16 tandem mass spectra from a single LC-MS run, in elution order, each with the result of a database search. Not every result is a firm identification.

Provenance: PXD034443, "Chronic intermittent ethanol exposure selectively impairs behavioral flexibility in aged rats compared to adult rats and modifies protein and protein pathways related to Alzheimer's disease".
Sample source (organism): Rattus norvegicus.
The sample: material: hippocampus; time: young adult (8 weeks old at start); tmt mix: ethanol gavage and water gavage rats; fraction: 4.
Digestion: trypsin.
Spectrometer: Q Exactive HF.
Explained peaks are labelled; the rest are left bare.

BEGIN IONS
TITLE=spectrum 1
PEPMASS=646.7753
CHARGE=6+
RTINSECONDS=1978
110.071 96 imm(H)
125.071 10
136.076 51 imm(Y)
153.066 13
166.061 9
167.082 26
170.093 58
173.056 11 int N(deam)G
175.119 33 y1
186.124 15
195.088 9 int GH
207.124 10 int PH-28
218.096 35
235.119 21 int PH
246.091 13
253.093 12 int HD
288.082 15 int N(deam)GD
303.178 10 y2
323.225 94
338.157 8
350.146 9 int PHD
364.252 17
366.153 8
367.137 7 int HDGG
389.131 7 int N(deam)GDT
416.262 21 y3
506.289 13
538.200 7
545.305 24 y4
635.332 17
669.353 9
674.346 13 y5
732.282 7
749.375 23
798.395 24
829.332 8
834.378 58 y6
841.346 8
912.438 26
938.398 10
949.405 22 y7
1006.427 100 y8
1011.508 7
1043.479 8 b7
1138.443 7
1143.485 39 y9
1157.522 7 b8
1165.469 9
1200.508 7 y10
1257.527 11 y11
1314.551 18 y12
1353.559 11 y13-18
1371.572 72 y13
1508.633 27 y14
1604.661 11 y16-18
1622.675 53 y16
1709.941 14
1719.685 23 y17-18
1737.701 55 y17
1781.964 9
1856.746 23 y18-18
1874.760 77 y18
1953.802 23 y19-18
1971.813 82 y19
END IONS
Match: (tmtpro)-NMYSGGENVQMN(deam)GDTPHDGGHGGGGHGDC(cam)EELQR picked at isotope +1
Probability: 85%

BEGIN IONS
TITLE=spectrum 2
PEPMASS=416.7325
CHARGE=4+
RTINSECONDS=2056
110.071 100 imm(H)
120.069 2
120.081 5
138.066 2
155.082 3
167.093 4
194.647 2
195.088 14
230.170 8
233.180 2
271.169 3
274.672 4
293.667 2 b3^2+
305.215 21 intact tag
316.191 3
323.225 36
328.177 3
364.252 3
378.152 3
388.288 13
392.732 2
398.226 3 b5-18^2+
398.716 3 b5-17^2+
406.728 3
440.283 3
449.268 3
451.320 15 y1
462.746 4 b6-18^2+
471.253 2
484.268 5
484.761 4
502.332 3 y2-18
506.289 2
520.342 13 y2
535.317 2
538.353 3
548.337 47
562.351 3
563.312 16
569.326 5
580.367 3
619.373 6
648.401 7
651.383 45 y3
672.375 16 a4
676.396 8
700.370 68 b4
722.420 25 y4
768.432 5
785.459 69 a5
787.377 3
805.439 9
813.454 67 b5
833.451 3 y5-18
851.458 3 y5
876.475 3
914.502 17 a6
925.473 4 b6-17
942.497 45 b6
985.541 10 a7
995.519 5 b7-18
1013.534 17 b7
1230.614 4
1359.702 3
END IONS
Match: (tmtpro)-HGSNLEAMS(-h2o)K(tmtpro)
Probability: 90%

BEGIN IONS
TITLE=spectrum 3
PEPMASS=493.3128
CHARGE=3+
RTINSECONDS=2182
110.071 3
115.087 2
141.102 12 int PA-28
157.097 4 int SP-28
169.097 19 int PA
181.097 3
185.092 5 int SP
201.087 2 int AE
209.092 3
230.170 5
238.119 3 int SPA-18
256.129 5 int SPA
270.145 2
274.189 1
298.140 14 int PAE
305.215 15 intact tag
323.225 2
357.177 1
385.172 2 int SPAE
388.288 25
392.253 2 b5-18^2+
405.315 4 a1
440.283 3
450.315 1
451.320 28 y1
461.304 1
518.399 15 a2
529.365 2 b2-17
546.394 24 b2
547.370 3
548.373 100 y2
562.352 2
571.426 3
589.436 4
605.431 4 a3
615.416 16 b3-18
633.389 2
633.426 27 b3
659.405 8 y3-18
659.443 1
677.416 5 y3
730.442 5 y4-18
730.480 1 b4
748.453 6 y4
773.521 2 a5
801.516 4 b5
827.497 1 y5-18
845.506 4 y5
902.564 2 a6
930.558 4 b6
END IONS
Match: K(tmtpro)LSPAEPK(tmtpro)
Probability: 70%
Competing matches: (tmtpro)-KLSPAEPK(tmtpro) (20%)

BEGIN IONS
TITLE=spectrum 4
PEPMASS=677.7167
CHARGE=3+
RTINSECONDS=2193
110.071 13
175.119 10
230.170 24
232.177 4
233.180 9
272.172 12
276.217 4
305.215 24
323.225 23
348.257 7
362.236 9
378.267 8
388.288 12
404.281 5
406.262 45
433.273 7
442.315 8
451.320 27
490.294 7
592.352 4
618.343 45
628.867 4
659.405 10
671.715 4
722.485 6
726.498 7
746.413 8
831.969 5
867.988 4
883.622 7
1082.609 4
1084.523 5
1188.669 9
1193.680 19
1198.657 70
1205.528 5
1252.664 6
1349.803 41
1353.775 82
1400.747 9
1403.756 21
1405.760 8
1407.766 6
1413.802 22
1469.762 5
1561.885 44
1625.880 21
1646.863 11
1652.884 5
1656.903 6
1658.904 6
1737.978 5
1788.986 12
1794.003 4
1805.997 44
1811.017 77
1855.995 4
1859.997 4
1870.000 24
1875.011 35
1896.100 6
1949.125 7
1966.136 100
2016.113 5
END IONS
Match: none found

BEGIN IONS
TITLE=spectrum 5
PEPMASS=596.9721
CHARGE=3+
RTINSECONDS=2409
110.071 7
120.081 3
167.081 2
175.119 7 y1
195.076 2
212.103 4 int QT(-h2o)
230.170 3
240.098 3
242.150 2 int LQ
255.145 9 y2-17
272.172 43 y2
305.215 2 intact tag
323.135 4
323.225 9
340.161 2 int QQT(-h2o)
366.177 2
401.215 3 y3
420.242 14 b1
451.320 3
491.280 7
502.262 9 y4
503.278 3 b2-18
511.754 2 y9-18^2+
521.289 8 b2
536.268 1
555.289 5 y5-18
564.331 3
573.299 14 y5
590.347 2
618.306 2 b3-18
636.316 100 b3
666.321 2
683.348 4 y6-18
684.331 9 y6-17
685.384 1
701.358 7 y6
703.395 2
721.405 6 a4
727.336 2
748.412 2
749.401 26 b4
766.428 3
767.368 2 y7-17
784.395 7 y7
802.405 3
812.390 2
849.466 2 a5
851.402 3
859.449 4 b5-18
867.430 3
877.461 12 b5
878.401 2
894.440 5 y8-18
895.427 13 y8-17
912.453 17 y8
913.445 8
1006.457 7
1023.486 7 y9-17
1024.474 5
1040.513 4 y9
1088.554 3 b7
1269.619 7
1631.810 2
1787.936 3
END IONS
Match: (tmtpro)-DTDLQQT(-h2o)QATEPR
Probability: 90%

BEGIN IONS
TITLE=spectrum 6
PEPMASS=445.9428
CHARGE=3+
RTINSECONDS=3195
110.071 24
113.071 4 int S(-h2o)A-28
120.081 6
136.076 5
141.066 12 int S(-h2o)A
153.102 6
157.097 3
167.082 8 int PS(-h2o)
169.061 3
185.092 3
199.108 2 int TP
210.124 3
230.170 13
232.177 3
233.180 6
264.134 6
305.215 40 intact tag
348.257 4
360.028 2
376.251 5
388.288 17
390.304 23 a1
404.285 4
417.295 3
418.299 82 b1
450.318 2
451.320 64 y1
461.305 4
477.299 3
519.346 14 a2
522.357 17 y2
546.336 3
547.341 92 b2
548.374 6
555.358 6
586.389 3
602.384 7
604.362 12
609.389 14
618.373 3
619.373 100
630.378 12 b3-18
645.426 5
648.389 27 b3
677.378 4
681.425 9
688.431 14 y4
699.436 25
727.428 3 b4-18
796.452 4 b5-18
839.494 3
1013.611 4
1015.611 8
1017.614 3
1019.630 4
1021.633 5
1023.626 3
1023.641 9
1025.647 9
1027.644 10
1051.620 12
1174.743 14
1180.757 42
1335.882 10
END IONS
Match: (tmtpro)-LETPS(-h2o)AK(tmtpro)
Probability: 35%
Competing matches: (tmtpro)-LET(-h2o)PSAK(tmtpro) (5%)

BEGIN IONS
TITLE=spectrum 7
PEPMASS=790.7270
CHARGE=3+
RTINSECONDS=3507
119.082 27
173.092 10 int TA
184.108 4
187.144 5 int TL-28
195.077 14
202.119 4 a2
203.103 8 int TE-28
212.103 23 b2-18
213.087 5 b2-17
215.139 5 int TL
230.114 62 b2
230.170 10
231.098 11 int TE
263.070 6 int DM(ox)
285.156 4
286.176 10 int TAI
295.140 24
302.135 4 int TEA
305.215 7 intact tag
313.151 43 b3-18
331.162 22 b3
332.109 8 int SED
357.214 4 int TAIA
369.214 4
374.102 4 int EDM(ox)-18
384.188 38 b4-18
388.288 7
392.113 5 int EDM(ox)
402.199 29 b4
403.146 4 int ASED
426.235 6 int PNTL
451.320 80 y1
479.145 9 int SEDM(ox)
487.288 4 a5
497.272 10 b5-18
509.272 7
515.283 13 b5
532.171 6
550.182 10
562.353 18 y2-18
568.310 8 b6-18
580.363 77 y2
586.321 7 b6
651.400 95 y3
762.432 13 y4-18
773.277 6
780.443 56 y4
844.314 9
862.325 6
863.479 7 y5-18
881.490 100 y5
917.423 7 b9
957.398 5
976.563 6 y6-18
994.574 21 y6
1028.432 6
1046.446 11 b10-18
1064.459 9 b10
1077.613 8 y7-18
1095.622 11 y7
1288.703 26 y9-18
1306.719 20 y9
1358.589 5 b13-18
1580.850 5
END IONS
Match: TQTAIASEDM(ox)PNTLTEAEK(tmtpro)
Probability: 99%

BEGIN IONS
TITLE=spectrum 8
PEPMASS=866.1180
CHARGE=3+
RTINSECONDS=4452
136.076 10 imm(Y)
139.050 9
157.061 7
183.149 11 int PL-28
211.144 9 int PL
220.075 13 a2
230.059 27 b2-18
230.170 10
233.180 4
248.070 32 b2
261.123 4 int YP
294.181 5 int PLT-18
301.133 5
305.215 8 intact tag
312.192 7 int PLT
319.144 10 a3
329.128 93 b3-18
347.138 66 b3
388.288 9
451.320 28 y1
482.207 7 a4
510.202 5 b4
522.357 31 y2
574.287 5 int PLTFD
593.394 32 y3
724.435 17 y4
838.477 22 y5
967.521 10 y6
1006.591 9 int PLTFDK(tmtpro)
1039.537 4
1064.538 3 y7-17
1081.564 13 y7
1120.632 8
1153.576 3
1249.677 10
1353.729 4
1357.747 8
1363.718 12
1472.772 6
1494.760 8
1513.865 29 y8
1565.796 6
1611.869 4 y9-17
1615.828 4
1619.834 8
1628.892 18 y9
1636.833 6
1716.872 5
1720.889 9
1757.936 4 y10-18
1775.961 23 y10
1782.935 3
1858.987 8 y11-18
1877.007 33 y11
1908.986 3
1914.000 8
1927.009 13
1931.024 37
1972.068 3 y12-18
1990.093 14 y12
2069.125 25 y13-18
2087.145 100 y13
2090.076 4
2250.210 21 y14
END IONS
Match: C(cam)SVYPLTFDK(tmtpro)NENMAAK(tmtpro)
Probability: 99%

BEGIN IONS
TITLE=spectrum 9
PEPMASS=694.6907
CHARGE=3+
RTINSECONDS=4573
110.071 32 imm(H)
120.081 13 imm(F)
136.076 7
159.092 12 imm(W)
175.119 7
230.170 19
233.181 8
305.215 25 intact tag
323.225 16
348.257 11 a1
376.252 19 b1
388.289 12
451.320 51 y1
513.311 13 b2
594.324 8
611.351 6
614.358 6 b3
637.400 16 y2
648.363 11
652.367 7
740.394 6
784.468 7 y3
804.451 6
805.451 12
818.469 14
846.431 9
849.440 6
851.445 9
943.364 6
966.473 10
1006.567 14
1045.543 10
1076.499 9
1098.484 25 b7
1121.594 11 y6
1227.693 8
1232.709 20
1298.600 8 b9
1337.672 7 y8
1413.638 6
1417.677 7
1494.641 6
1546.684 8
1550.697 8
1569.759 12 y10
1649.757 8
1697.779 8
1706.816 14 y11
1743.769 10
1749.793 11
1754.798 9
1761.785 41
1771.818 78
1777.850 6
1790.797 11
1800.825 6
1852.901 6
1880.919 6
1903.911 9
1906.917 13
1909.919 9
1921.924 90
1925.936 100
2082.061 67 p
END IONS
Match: (tmtpro)-AHTMTDDVTFWK(tmtpro) with a sodium ion in place of a proton (+21.982 Da) (unlocalised)
Probability: 90%

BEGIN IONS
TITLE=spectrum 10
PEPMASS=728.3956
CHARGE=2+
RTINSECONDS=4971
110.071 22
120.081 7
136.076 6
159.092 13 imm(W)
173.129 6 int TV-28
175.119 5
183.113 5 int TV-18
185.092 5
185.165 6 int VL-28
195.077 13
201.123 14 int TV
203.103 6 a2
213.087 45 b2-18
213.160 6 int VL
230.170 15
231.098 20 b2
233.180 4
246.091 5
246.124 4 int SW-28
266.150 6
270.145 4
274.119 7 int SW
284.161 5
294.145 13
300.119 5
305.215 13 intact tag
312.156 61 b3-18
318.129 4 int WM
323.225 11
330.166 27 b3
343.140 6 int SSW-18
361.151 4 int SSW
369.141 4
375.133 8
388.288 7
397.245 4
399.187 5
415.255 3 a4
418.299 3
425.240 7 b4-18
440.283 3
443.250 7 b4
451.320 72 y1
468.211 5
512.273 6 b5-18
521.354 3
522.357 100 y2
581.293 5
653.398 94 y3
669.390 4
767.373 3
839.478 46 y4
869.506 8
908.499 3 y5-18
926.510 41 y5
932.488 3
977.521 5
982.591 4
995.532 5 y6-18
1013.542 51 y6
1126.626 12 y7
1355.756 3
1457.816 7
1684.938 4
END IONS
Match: ETVLSSWMAK(tmtpro)
Probability: 99%

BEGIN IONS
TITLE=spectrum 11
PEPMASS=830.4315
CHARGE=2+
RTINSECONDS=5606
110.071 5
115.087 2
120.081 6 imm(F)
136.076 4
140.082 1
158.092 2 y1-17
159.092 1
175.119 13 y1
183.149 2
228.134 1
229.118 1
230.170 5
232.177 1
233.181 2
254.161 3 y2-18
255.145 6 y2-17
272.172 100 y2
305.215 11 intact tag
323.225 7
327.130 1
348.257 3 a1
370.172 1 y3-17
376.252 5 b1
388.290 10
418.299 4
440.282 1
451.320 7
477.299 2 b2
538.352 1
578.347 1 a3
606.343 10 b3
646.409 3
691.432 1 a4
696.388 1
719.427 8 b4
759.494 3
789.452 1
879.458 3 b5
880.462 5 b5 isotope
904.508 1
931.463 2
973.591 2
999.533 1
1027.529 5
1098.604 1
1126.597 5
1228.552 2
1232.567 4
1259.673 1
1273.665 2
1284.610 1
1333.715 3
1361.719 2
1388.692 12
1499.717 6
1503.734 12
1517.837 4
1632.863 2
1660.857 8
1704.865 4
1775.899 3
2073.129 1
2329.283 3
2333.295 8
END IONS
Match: (tmtpro)-ATEIC(cam)FVFDPR picked at isotope +1
Probability: 99%

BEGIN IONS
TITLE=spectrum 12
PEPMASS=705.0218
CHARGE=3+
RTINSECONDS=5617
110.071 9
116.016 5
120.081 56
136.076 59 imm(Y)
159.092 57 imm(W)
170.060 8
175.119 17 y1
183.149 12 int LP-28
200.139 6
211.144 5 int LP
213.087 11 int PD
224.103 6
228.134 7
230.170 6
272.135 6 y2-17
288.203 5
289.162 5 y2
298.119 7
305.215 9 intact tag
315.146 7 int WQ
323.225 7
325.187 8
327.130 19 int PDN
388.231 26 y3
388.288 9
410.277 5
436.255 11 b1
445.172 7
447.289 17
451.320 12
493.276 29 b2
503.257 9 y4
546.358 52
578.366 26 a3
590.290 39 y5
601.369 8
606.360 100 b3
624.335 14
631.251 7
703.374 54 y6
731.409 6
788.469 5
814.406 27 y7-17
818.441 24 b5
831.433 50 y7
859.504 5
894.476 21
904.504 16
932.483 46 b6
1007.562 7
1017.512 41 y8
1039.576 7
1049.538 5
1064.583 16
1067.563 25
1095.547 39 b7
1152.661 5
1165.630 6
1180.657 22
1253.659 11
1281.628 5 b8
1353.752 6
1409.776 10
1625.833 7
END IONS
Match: (tmtpro)-MGLPDNYWQLSDVNR picked at isotope +1
Probability: 99%

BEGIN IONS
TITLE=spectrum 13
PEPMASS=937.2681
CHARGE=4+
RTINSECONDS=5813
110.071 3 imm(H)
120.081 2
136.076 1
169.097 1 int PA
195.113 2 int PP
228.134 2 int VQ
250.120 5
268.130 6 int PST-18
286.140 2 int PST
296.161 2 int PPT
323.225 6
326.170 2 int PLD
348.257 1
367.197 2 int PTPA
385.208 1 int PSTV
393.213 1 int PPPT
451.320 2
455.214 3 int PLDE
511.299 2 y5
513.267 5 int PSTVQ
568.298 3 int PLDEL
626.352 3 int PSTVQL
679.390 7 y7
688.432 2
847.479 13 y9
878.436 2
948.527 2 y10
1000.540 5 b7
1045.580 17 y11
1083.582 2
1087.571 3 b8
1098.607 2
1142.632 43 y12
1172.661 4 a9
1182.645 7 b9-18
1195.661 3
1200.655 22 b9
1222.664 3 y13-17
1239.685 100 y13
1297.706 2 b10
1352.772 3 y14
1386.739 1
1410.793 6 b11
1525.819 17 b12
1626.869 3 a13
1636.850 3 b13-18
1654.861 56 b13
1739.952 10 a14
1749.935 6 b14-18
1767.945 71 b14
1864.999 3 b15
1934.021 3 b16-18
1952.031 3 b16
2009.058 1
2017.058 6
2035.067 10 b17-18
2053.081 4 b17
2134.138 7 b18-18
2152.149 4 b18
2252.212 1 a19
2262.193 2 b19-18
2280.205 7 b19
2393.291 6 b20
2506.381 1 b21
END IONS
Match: (tmtpro)-HGLSSVDSLPLDELPSTVQLLPPPTPAPAPAPAR picked at isotope +1
Probability: 99%

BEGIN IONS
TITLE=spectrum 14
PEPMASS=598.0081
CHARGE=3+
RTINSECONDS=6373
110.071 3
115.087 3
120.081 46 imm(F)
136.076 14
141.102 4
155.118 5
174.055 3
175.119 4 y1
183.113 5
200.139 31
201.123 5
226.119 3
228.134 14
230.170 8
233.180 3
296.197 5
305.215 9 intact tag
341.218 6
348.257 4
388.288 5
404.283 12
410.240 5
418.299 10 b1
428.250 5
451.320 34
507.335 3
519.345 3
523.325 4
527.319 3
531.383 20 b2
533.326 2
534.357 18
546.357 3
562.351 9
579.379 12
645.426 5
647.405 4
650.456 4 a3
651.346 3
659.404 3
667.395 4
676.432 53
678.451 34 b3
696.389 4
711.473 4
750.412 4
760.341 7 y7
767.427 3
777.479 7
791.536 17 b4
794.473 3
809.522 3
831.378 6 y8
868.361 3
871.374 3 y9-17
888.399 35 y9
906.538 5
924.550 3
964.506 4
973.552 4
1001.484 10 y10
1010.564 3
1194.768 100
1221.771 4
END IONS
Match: (tmtpro)-LLFLLGADGGC(cam)IT(-h2o)R
Probability: 60%
Competing matches: (tmtpro)-LLFLLGAD(-h2o)GGC(cam)ITR (25%)

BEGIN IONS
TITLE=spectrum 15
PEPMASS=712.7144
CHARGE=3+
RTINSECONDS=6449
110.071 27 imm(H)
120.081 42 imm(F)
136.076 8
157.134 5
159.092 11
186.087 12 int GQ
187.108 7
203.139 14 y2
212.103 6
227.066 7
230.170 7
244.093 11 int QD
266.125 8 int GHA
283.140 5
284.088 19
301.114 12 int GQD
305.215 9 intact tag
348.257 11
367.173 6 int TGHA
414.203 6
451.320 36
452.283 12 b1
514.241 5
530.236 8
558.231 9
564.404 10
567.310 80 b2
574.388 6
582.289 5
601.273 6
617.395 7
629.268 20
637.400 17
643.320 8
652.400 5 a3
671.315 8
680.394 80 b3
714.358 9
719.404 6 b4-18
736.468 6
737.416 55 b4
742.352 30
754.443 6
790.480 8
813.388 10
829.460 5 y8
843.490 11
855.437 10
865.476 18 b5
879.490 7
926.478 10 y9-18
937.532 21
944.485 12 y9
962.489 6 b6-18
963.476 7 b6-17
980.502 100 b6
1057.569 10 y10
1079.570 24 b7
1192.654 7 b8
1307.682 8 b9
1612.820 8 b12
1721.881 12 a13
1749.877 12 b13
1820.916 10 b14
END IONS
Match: (tmtpro)-FDLGQDVIDFTGHALAL
Probability: 99%

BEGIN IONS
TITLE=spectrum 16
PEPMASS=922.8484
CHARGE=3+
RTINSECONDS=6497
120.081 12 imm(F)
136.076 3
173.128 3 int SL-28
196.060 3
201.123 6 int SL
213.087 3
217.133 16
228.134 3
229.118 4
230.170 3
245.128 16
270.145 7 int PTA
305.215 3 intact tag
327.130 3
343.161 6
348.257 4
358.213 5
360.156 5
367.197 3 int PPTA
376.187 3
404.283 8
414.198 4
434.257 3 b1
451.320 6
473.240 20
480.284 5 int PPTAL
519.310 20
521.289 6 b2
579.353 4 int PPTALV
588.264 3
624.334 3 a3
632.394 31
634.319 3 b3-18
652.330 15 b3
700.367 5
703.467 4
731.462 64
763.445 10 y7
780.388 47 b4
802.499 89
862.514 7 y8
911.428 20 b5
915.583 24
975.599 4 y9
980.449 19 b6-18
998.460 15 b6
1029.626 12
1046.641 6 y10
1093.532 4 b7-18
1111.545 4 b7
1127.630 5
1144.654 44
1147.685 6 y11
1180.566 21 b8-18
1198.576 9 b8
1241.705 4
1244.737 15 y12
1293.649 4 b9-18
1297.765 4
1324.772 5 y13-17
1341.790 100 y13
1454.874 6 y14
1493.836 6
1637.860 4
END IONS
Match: (tmtpro)-ESMQMSLSLLPPTALVGLITFGR picked at isotope +1
Probability: 99%